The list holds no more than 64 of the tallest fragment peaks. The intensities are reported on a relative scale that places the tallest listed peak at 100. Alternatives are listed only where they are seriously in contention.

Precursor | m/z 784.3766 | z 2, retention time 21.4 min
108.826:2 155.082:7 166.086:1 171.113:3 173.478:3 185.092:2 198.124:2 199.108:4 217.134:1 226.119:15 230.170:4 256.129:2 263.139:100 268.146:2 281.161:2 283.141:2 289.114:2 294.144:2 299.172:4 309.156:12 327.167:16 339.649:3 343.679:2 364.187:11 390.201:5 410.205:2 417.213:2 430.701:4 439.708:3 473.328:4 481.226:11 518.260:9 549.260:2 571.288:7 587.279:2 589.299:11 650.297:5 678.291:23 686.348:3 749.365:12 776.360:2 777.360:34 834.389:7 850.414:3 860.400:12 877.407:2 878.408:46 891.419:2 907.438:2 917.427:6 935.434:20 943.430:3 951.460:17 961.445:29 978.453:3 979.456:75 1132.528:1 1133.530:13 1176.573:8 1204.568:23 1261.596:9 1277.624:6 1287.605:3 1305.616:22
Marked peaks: int PG 155.082, y1 166.086, int TP-CO 171.113, int TP 199.108, int PGA 226.119, whole tag 230.170, int TPG 256.129, y2 263.139, int TPGA 327.167, y3 364.187, b1 390.201, y4-H2O 417.213, b2 518.260, y6-H2O 571.288, y6 589.299, a3 650.297, b3 678.291, a4 749.365, b4 777.360, a5 850.414, b5-H2O 860.400, b5 878.408, a6 951.460, b6-H2O 961.445, b6 979.456, b8 1133.530, a9 1176.573, b9 1204.568, a10 1277.624, b10-H2O 1287.605, b10 1305.616
Peptide matches:
- (+229.16)-C(+57.02)QC(+57.02)VTTPGATPF, 99%
Mods: a TMT 6/10/11-plex tag on the N-terminus, carbamidomethylation on C1 and carbamidomethylation on C3
Molecular formula: C64[13C]4H107N16[15N]O21S2
Calculated mass: 1566.7373 Da
Mass error: +0.8 ppm
Explained intensity: 80%
Cleavages seen: 10 of 11
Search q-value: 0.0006
Neutral mass: 1566.739 Da
Order not fixed by the main ion series: P7-G8

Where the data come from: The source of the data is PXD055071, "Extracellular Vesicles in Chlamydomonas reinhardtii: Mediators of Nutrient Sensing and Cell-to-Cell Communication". Taxon: Chlamydomonas reinhardtii. Recorded for this sample: material: extracellular vesicles from culture medium. Proteins were digested with trypsin. Spectra were acquired by HCD fragmentation; the instrument was Orbitrap Fusion.